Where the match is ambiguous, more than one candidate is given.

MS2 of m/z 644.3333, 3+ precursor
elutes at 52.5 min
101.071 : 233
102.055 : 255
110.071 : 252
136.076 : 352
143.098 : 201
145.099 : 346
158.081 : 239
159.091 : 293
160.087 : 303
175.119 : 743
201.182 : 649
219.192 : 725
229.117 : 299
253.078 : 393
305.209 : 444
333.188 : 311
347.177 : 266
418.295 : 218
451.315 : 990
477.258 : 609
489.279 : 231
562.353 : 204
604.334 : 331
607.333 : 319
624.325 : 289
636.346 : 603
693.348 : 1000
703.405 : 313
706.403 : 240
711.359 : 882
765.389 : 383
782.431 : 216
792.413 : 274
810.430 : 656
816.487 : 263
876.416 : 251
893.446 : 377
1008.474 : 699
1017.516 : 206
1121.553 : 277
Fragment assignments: {"y1 +R": 175.119, "y4 +NSI": 489.279, "y5 +F": 636.346, "y6 +E": 765.389, "y7 +Q": 893.446, "y8 +D": 1008.474, "y9 +I": 1121.553, "b2 +[iTRAQ8plex]-GD": 477.258, "b3 +F": 624.325, "b4 +S": 711.359, "b5 +V": 810.430, "y7-NH3": 876.416, "b4-H2O": 693.348, "b5-H2O": 792.413, "a5": 782.431, "internal ID": 229.117, "Imm-Q": 101.071, "Imm-E": 102.055}
Proposed sequence: [iTRAQ8plex]-GDFSVIDQEFNSIR
Estimated probability: 99%
Next best: none found
Mods: an iTRAQ 8-plex tag on the N-terminus
Monoisotopic mass: 1929.9739 Da
Matched intensity: 51%
Source protein: Heat shock protein (C7M84_005062, A0A423TIS3)
Location: 12-25
Observed mass: 1929.978 Da
Peptide ends: one end was not made by the enzyme

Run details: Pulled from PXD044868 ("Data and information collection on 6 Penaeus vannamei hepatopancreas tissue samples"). Sample species: Penaeus vannamei. Sample conditions: material: hepatopancreas; treatment: white spot syndrome virus infection; time: 12 h post infection. The digest was prepared with trypsin. Measurements were performed with Q Exactive HF as the instrument.